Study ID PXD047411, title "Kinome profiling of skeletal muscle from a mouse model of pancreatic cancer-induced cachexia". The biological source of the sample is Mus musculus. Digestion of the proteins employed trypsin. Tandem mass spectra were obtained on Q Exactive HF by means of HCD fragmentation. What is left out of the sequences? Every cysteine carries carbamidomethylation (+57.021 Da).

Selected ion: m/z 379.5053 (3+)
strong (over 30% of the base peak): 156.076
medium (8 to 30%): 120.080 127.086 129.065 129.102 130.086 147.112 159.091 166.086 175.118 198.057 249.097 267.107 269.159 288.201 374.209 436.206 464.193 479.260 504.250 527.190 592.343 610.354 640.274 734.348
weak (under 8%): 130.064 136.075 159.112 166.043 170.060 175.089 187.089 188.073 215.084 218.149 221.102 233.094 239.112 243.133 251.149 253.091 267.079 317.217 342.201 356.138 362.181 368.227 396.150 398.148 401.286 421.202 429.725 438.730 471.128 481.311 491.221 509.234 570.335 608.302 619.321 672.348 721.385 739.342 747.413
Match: M[Oxidation]MWSMHVAK 50%; or MM[Oxidation]WSMHVAK 35%
Measured neutral mass: 1135.494 Da
Peak assignments, taking the likeliest candidate: 147.11 = y1; 218.15 = y2; 317.22 = y3; 159.11 = y3^2; 672.35 = y6; 129.10 = y1-H2O; 130.09 = y1-NH3; 421.20 = y7-NH3^2; 215.08 = b2-CH4SO; 159.09 = imm. W